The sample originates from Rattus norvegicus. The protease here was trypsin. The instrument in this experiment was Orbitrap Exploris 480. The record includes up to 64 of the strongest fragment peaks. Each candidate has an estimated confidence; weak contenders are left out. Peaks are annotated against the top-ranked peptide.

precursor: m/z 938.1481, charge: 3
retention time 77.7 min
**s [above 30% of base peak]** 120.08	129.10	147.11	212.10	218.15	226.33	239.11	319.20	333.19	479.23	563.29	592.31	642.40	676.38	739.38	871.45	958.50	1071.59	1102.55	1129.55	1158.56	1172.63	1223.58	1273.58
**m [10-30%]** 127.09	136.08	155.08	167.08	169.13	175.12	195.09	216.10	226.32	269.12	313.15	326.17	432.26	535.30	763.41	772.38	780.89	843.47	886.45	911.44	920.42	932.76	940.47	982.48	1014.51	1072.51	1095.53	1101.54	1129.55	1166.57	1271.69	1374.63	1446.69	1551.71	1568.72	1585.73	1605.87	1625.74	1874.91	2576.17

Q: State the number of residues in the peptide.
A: Peptide length = 26 residues.

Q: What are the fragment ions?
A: 129.10 -> y1-H2O+, 1172.63 -> y10+, 147.11 -> y1+, 333.19 -> y2+, 871.45 -> b8+, 1129.55 -> b11+, 1071.59 -> y9+, 642.40 -> y5+, 772.38 -> b7+, 843.47 -> y7+, 269.12 -> internal NGP, 1271.69 -> y11+, 432.26 -> y3+, 940.47 -> b9-H2O+, 326.17 -> internal PVE

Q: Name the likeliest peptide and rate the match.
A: KADLSEQVSNGPVESVTLDNSPLVWK
Estimated probability: 0.99

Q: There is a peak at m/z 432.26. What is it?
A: The peak at m/z 432.26 is assigned to y3+, which represents the last 3 residues (VWK), charge 1+.

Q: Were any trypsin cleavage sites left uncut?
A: 1: after K1.